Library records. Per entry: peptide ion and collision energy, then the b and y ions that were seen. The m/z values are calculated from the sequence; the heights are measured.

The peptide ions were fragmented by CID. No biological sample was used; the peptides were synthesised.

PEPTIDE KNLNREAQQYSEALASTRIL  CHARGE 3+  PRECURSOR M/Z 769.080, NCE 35
235.640 13 <b4²⁺>
243.145 33 <b2>
245.186 278 <y2>
295.187 64 <y5²⁺>
356.229 183 <b3>
378.212 169 <b6²⁺>
387.248 43 <y7²⁺>
401.287 691 <y3>
413.730 202 <b7²⁺>
470.272 125 <b4>
477.759 574 <b8²⁺>
487.287 219 <y9²⁺>
502.335 1458 <y4>
541.789 1889 <b9²⁺>
589.367 6063 <y5>
612.335 529 <y11²⁺>
623.320 2406 <b10²⁺>
626.373 360 <b5>
660.404 9999 <y6>
666.836 1653 <b11²⁺>
676.364 609 <y12²⁺>
731.358 4513 <b12²⁺>
740.394 554 <y13²⁺>
755.416 1066 <b6>
773.488 1671 <y7>
775.912 110 <y14²⁺>
823.418 9816 <b14²⁺>
826.453 910 <b7>
840.434 228 <y15²⁺>
844.525 4274 <y8>
858.937 6835 <b15²⁺>
902.453 2271 <b16²⁺>
918.484 312 <y16²⁺>
952.977 509 <b17²⁺>
954.512 1406 <b8>
973.568 2493 <y9>
975.506 1135 <y17²⁺>
1031.027 4326 <b18²⁺>
1032.048 2349 <y18²⁺>
1060.600 3443 <y10>
1082.570 570 <b9>
1087.569 1495 <b19²⁺>
1089.069 6771 <y19²⁺>
1223.663 826 <y11>
1245.633 261 <b10>
1332.666 68 <b11>
1351.722 323 <y12>
1461.708 87 <b12>
1479.780 55 <y13>
1532.745 54 <b13>
1645.829 17 <b14>
1679.860 26 <y15>

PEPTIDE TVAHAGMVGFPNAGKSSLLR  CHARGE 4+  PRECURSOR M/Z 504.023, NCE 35
175.119 404 <y1>
201.123 734 <b2>
201.147 734 <y3²⁺>
205.113 191 <b4²⁺>
235.154 209 <y6³⁺>
254.161 73 <y7³⁺>
269.143 60 <b6²⁺>
272.160 136 <b3>
277.840 124 <y8³⁺>
288.179 476 <y5²⁺>
288.203 476 <y2>
334.663 338 <b7²⁺>
348.205 1711 <y10³⁺>
352.227 79 <y6²⁺>
384.197 1202 <b8²⁺>
397.228 644 <y11³⁺>
401.287 564 <y3>
409.219 422 <b4>
412.708 474 <b9²⁺>
416.235 882 <y12³⁺>
416.256 882 <y8²⁺>
449.258 511 <y13³⁺>
473.277 632 <y9²⁺>
480.247 561 <b15³⁺>
480.257 561 <b5>
486.242 5292 <b10²⁺>
488.319 829 <y4>
492.938 810 <y14³⁺>
509.258 41 <b16³⁺>
511.945 84 <y15³⁺>
521.804 6923 <y10²⁺>
534.768 284 <b11²⁺>
535.624 289 <y16³⁺>
537.278 267 <b6>
538.268 400 <b17³⁺>
581.310 356 <y17³⁺>
591.790 601 <b12²⁺>
595.338 1977 <y11²⁺>
604.989 3813 <y18³⁺>
613.658 164 <b19³⁺>
623.849 9999 <y12²⁺>
627.308 491 <b13²⁺>
655.819 525 <b14²⁺>
668.318 1683 <b7>
673.383 1542 <y13²⁺>
703.446 474 <y6>
738.903 86 <y14²⁺>
760.468 72 <y7>
763.383 182 <b16²⁺>
767.387 696 <b8>
767.414 696 <y15²⁺>
802.932 240 <y16²⁺>
806.899 120 <b17²⁺>
824.408 649 <b9>
831.505 19 <y8>
863.441 55 <b18²⁺>
871.462 13 <y17²⁺>
945.548 35 <y9>
956.515 13 <y19²⁺>
971.477 173 <b10>

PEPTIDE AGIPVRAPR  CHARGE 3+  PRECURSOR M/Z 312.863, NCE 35
129.066 186 <b2>
175.119 11 <y1>
242.150 677 <b3>
250.159 21 <y4²⁺>
272.172 8 <y2>
297.690 4 <b6²⁺>
299.693 57 <y5²⁺>
333.208 6 <b7²⁺>
339.203 27 <b4>
343.209 7 <y3>
348.219 9999 <y6²⁺>
381.735 4 <b8²⁺>
404.761 1411 <y7²⁺>
433.272 2207 <y8²⁺>
438.271 24 <b5>
598.378 2 <y5>

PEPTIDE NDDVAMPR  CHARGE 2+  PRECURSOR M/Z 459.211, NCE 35
175.119 164 <y1>
230.077 1853 <b2>
272.172 4072 <y2>
345.104 2054 <b3>
402.189 371 <y7²⁺>
403.212 3857 <y3>
444.173 5273 <b4>
474.249 9999 <y4>
515.210 1760 <b5>
573.318 2905 <y5>
646.250 1900 <b6>
688.345 3537 <y6>
743.303 85 <b7>
803.372 297 <y7>

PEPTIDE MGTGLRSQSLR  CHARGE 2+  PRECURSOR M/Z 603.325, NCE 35
175.119 1842 <y1>
189.069 345 <b2>
288.203 1128 <y2>
290.117 718 <b3>
347.138 356 <b4>
352.181 127 <b7²⁺>
373.717 431 <y6²⁺>
375.235 1728 <y3>
416.211 768 <b8²⁺>
430.259 716 <y7²⁺>
458.770 1053 <y8²⁺>
459.727 1141 <b9²⁺>
460.222 1141 <b5>
503.294 1950 <y4>
509.294 1495 <y9²⁺>
516.269 1335 <b10²⁺>
537.804 912 <y10²⁺>
590.326 8700 <y5>
616.324 2125 <b6>
703.356 960 <b7>
746.427 507 <y6>
831.414 2693 <b8>
859.511 60 <y7>
916.532 221 <y8>
918.446 3713 <b9>
1017.580 93 <y9>
1031.530 9999 <b10>
1074.601 91 <y10>